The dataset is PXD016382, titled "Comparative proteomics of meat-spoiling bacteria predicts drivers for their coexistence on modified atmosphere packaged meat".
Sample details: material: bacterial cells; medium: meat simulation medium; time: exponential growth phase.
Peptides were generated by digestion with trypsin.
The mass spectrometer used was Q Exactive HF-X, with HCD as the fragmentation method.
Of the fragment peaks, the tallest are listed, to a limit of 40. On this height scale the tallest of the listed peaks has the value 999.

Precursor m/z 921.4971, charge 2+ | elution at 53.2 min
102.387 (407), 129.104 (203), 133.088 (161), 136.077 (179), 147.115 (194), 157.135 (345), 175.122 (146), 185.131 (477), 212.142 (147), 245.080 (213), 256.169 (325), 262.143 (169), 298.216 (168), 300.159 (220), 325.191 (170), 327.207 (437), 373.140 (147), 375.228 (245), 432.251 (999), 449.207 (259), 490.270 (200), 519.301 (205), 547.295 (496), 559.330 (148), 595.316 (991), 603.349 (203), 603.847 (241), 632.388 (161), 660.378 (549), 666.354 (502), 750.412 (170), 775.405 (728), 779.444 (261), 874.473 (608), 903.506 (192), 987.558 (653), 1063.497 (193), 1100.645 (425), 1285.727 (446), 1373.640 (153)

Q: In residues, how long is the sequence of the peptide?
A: Its length is 17 residues.

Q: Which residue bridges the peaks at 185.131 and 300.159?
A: Delta = 115.028; match: aspartate (D) (residue mass 115.027).

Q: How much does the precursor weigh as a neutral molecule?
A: Neutral mass: 1840.980 Da; formula: (m/z − 1.00728) × 2.

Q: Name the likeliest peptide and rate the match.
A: AIDEQGQLLVDTGDVIR
Confidence in the match: 0.99

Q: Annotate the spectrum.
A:
ion	m/z
y1	175.122
y5	559.330
y6	660.378
y7	775.405
y8	874.473
y9	987.558
y10	1100.645
y12	1285.727
b2	185.131
b3	300.159
a2	157.135
int. DEQ	373.140

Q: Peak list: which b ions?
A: b2 and b3.